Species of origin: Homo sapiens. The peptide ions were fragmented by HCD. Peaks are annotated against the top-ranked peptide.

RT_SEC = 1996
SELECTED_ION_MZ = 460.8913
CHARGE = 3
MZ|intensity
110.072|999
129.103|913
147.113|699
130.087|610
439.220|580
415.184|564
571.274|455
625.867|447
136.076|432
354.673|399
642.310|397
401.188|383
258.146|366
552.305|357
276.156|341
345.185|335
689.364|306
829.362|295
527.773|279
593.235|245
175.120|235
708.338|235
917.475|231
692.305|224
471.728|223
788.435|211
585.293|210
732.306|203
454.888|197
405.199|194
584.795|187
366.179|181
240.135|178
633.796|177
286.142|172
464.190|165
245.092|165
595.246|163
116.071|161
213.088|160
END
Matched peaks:
147.11 → y1 +K
276.16 → y2 +E
439.22 → y3 +Y
552.31 → y4 +I
689.36 → y5 +H
345.19 → y5++
788.44 → y6 +V
917.48 → y7 +E
527.77 → y8++ +H
584.80 → y9++ +N
642.31 → y10++ +N[Deamidated]
213.09 → b2 +PN[Deamidated]
464.19 → b4 +NH
593.24 → b5 +E
692.31 → b6 +V
829.36 → b7 +H
415.18 → b7++
471.73 → b8++ +I
129.10 → y1-H2O
130.09 → y1-NH3
258.15 → y2-H2O
633.80 → y10-NH3++
454.89 → precursor-H2O+++
366.18 → int(HEV)
110.07 → immonium H
136.08 → immonium Y
585.29 → y9++ isotope
Proposed sequence: PN[Deamidated]NHEVHIYEK (confidence 0.95)
Molecular formula: C61H89N17O20
Error: +3.7 ppm
Intensity explained: 74%
Species: Homo sapiens
Neutral mass: 1379.652 Da